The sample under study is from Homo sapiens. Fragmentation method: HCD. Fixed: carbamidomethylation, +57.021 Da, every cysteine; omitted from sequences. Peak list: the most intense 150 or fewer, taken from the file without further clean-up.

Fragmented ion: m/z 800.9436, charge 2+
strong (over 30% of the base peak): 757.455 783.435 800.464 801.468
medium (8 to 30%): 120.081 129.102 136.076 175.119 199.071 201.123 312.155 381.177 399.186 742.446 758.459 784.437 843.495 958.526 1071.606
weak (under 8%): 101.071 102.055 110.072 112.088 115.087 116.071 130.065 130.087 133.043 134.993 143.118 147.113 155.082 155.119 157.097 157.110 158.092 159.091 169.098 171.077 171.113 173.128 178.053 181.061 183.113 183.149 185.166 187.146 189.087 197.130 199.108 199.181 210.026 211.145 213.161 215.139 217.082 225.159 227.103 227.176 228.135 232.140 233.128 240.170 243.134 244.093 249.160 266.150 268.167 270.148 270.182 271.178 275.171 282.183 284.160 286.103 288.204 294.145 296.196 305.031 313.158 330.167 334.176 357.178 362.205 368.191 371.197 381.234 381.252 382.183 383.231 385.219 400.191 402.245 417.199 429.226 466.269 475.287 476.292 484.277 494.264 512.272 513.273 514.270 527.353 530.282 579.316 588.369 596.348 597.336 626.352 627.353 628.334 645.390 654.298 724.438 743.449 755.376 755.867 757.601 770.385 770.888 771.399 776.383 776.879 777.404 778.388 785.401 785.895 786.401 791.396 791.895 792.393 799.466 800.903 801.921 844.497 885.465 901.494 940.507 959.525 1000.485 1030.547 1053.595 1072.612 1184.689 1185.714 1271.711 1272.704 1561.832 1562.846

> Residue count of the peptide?
16 residues in total.

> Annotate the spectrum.
y8 (742.45) | b4-H2O (399.19) | y11 (1071.61) | y1-H2O (129.10) | y10 (958.53) | y9 (843.50) | y2-NH3 (201.12) | b3-H2O (312.16) | b2-H2O (199.07) | y11 isotope (1072.61) | b2 (217.08) | y4 (362.21) | y5 (475.29) | y8 isotope (743.45) | y13 (1271.71) | y10 isotope (959.53) | y1 (147.11) | b5-H2O (512.27) | y9 isotope (844.50) | a1 (102.06) | b3 (330.17) | y12 (1184.69) | PGI internal (268.17) | b4 (417.20) | y1-NH3 (130.09) | b4-H2O isotope (400.19) | b5-H2O isotope (513.27) | y10-H2O (940.51) | a2 (189.09) | b3-H2O isotope (313.16) | y13-H2O++ (627.35) | y13 isotope (1272.70) | b5 (530.28) | y7 (645.39) | y3 (275.17) | PGIL internal (381.25) | y11-H2O (1053.60) | y5 isotope (476.29) | y6 (588.37) | y8-H2O (724.44)

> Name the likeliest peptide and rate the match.
#1 ESISIIDTPGILSGAK	99%

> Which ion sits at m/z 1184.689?
Peak at m/z 1184.689, assigned y12: the last 12 residues (IIDTPGILSGAK), charge 1+.